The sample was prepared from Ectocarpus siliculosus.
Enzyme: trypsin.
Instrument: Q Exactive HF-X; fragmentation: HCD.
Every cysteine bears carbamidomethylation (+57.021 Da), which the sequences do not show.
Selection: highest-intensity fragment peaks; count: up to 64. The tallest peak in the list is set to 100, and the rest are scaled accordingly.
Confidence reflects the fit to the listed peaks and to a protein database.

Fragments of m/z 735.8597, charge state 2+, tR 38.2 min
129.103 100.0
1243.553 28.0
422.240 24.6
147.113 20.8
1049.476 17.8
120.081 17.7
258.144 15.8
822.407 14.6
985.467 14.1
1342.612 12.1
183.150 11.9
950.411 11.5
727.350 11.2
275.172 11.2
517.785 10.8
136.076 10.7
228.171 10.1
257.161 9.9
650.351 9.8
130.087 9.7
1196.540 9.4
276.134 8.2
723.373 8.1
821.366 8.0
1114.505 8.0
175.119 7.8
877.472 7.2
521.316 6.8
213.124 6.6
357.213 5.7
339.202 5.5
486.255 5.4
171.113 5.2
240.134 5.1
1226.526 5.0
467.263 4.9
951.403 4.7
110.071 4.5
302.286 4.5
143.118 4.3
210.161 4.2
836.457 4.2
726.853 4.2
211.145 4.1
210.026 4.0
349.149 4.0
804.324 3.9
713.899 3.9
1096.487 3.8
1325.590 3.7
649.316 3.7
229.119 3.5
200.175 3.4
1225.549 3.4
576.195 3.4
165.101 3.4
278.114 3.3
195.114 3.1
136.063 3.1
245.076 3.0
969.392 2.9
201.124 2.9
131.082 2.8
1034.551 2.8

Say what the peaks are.
- 147.11: y1
- 275.17: y2
- 422.24: y3
- 521.32: y4
- 650.35: y5
- 822.41: y7
- 985.47: y8
- 1114.51: y9
- 1243.55: y10
- 1342.61: y11
- 228.17: b2
- 357.21: b3
- 486.26: b4
- 649.32: b5
- 821.37: b7
- 950.41: b8
- 1049.48: b9
- 1196.54: b10
- 129.10: y1-H2O
- 130.09: y1-NH3
- 257.16: y2-H2O
- 258.14: y2-NH3
- 1096.49: y9-H2O
- 1225.55: y10-H2O
- 1226.53: y10-NH3
- 1325.59: y11-NH3
- 210.16: b2-H2O
- 211.15: b2-NH3
- 339.20: b3-H2O
- 200.18: a2
- 726.85: precursor-H2O++
- 727.35: precursor-NH3++
- 201.12: internal-VE-CO
- 229.12: internal-VE
- 245.08: internal-DE
- 276.13: internal-FQ
- 120.08: Imm-F
- 136.08: Imm-Y

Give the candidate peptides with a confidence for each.
KVEEYGDEVFQK, confident

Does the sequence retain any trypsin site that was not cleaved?
The number of missed sites is 1: after K1.

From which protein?
ferredoxin--NADP(+) reductase (Esi_0112_0005, D8LCX8), residues 322 to 333.

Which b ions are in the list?
b2, b3, b4, b5, b7, b8, b9 and b10.

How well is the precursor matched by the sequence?
The m/z should be 735.8592 in theory, so the error is +0.7 ppm.